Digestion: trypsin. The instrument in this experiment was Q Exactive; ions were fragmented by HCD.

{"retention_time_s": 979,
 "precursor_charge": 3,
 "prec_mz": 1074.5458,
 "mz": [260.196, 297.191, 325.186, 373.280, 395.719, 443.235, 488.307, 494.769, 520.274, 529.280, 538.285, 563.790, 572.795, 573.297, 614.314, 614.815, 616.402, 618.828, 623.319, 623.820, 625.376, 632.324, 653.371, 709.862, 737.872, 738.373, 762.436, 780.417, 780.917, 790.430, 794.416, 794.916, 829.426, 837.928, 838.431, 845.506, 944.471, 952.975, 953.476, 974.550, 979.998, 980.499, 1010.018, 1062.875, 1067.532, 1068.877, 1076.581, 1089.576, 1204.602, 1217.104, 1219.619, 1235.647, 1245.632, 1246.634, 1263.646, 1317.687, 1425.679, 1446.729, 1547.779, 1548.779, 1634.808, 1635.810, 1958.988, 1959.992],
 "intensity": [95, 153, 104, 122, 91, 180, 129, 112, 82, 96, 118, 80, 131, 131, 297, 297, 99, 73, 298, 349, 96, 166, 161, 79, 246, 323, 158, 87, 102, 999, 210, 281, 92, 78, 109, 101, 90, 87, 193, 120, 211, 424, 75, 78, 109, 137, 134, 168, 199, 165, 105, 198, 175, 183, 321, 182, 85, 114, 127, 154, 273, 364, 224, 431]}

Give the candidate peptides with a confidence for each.
ATGGRPIHPTSSTPGGISTELDDETQKDLLK
Confidence: 99%

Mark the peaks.
  260.196 y2
  373.280 y3
  488.307 y4
  616.402 y5
  845.506 y7
  974.550 y8
  1089.576 y9
  1204.602 y10
  1317.687 y11
  1446.729 y12
  1547.779 y13
  1634.808 y14
  1958.988 y18
  979.998 y18++
  443.235 b5
  653.371 b7
  790.430 b8
  395.719 b8++
  494.769 b10++
  538.285 b11++
  1263.646 b13
  632.324 b13++
  737.872 b16++
  794.416 b17++
  837.928 b18++
  952.975 b20++
  529.280 b11-H2O++
  572.795 b12-H2O++
  1245.632 b13-H2O
  623.319 b13-H2O++
  625.376 a7
  762.436 a8
  1235.647 a13
  1068.877 p-NH3+++
  325.186 int(PGGI)
  573.297 b12-H2O++ 13C
  623.820 b13-H2O++ 13C
  738.373 b16++ 13C
  794.916 b17++ 13C
  838.431 b18++ 13C
  953.476 b20++ 13C
  980.499 y18++ 13C
  1246.634 b13-H2O 13C
  1548.779 y13 13C
  1635.810 y14 13C
  1959.992 y18 13C

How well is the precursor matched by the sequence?
The m/z calculates to 1074.5477, so the error is -1.7 ppm.

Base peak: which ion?
m/z 790.430 is identified as b8, representing the first 8 residues (ATGGRPIH), charge 1+.

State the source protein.
F420-non-reducing hydrogenase subunit A (mvhA, Q50783, Methanothermobacter thermautotrophicus), residues 157 to 187.